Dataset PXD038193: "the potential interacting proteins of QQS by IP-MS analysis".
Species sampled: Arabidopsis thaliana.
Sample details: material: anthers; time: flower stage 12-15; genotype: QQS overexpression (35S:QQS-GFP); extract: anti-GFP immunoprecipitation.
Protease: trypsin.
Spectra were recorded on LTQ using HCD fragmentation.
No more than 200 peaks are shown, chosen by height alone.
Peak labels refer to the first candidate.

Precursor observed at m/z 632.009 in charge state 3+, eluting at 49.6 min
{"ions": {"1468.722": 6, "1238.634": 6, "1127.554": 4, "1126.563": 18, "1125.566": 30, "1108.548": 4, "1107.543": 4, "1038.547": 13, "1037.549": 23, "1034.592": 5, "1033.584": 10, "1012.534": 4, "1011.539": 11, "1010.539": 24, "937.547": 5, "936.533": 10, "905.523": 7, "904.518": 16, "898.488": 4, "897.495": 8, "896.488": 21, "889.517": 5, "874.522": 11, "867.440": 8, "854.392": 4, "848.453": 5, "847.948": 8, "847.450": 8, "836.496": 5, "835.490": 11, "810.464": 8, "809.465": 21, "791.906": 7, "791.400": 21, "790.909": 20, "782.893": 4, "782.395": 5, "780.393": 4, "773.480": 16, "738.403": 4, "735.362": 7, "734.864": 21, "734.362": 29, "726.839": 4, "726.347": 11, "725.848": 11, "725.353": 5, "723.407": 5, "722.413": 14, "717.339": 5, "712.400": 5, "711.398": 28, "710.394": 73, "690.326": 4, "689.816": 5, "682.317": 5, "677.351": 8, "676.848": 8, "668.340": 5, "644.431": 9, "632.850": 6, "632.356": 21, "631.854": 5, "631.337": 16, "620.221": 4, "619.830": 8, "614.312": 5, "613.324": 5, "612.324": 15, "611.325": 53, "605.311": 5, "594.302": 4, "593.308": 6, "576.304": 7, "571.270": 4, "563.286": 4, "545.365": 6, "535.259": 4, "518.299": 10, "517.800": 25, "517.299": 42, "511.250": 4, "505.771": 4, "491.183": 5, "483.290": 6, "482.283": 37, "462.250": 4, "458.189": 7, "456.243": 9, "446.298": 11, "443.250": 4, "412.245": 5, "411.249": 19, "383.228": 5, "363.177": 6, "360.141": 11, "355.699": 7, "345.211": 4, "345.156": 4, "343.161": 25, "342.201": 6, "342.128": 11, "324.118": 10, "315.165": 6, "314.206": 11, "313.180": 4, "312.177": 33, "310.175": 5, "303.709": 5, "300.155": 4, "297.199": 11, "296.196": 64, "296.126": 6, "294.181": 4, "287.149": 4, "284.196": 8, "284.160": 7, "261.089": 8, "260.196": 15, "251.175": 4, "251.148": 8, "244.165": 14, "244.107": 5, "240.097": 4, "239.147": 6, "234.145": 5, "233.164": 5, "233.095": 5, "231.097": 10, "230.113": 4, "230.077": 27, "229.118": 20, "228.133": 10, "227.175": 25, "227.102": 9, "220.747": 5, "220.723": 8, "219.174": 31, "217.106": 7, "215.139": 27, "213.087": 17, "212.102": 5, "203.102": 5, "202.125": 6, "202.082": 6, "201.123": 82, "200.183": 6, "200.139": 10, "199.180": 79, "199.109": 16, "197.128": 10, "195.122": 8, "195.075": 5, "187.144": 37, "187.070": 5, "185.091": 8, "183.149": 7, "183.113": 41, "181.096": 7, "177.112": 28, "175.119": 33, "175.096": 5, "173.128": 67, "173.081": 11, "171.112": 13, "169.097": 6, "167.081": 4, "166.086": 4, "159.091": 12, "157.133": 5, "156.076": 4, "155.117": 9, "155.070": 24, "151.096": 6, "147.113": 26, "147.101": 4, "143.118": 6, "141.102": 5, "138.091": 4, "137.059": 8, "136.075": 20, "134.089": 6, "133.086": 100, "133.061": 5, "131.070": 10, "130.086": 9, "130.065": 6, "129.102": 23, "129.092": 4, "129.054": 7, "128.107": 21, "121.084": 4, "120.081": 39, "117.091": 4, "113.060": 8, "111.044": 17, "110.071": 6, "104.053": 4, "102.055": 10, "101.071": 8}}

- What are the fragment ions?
  y1 = 175.12; y2 = 312.18; y3 = 411.25; y4 = 482.28; y5 = 611.33; y6 = 710.39; y6^2 = 355.70; y7 = 809.47; y8 = 896.49; y9 = 1010.54; y9^2 = 505.77; y10 = 1125.57; y10^2 = 563.29; y11 = 1238.63; y11^2 = 619.83; y12^2 = 676.85; y13^2 = 734.36; y14^2 = 790.91; y15^2 = 847.45; b2 = 201.12; b3 = 314.21; y5-H2O = 593.31; y5-NH3 = 594.30; y10-H2O = 1107.54; y12-NH3^2 = 668.34; y13-H2O^2 = 725.35; y13-NH3^2 = 725.85; y14-NH3^2 = 782.40; b2-H2O = 183.11; b3-H2O = 296.20; b8-NH3 = 867.44; a2 = 173.13; int(VEA) = 300.16; int(IID) = 342.20; int(IDN) = 343.16; int(TIID) = 443.25; int(IIDN) = 456.24; int(DNLD) = 458.19; E immonium = 102.06; H immonium = 110.07; b2 13C = 202.13; b3-H2O 13C = 297.20; y2 13C = 313.18; y4 13C = 483.29; y5 13C = 612.32; y5 13C2 = 613.32; y12^2 13C = 677.35; y6 13C = 711.40; y6 13C2 = 712.40; y13-NH3^2 13C = 726.35; y13^2 13C = 734.86; y13^2 13C2 = 735.36; y14-NH3^2 13C = 782.89; y7 13C = 810.46; y15^2 13C = 847.95; y15^2 13C2 = 848.45; y8 13C = 897.50; y9 13C = 1011.54; y9 13C2 = 1012.53; y10-H2O 13C = 1108.55; y10 13C = 1126.56

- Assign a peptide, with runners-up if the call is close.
  VTIIDNLDNSVVEAVHR
Match confidence: 99%

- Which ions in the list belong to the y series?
  y1, y2, y3, y4, y5, y6, y7, y8, y9, y10, y11, y12, y13, y14 and y15.

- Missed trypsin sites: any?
  Count: 0.